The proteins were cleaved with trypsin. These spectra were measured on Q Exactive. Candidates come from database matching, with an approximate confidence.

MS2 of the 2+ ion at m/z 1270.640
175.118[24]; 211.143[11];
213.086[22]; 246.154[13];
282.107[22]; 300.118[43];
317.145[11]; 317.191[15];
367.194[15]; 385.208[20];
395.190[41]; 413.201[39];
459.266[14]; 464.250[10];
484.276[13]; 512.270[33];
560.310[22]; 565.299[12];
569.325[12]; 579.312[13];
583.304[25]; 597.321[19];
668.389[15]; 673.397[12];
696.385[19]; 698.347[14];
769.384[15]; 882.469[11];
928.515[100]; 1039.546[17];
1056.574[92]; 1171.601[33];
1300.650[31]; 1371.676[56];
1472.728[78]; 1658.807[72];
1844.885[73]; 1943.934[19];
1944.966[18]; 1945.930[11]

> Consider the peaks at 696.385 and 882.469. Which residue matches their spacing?
The step is 186.084; tryptophan (W) has residue mass 186.079 and matches it.

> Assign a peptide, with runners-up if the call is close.
ALPDSLVWWTAEDQPGTLTAAAAR (0.99)

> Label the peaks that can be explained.
- y1, 175.118
- internal LP, 211.143
- internal PD, 213.086
- y2, 246.154
- internal PDS-H2O, 282.107
- internal PDS, 300.118
- y3, 317.191
- internal LPDS, 413.201
- y5, 459.266
- internal PDSLV, 512.270
- y6, 560.310
- a6, 569.325
- b6-H2O, 579.312
- b6, 597.321
- a7, 668.389
- y7, 673.397
- b7, 696.385
- internal PDSLVW, 698.347
- b8, 882.469
- y10, 928.515
- y11-NH3, 1039.546
- y11, 1056.574
- y12, 1171.601
- y13, 1300.650
- y14, 1371.676
- y15, 1472.728
- y16, 1658.807
- y17, 1844.885
- y18, 1943.934